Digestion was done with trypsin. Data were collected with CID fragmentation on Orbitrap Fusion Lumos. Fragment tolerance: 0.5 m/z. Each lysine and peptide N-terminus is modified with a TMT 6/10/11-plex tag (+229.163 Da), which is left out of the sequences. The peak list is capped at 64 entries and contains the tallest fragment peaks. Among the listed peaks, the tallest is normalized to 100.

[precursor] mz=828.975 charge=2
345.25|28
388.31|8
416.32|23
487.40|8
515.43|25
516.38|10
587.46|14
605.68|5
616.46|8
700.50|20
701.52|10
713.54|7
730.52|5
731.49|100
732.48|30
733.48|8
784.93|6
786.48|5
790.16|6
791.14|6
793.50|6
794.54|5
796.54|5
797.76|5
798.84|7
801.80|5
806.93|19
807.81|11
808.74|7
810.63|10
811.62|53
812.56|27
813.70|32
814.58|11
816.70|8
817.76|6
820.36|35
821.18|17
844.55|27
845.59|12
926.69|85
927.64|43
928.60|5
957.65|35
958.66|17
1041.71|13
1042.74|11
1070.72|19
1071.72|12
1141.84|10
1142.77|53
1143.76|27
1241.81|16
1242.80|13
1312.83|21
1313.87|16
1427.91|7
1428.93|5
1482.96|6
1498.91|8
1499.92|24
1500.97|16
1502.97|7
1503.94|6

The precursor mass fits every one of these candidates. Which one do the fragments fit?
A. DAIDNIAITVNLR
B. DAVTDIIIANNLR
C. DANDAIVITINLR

Result: B, DAVTDIIIANNLR.

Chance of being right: 99%
Ion assignments:
516.38 → y4
587.46 → y5
700.50 → y6
813.70 → y7
926.69 → y8
1041.71 → y9
1142.77 → y10
1241.81 → y11
1312.83 → y12
345.25 → b1
416.32 → b2
515.43 → b3
616.46 → b4
731.49 → b5
844.55 → b6
957.65 → b7
1070.72 → b8
1141.84 → b9
1482.96 → b12
796.54 → y7-NH3
713.54 → b5-H2O
388.31 → a2
487.40 → a3
820.36 → precursor-H2O++
701.52 → y6 isotope
732.48 → b5 isotope
814.58 → y7 isotope
845.59 → b6 isotope
927.64 → y8 isotope
958.66 → b7 isotope
1071.72 → b8 isotope
1143.76 → y10 isotope
1242.80 → y11 isotope
1313.87 → y12 isotope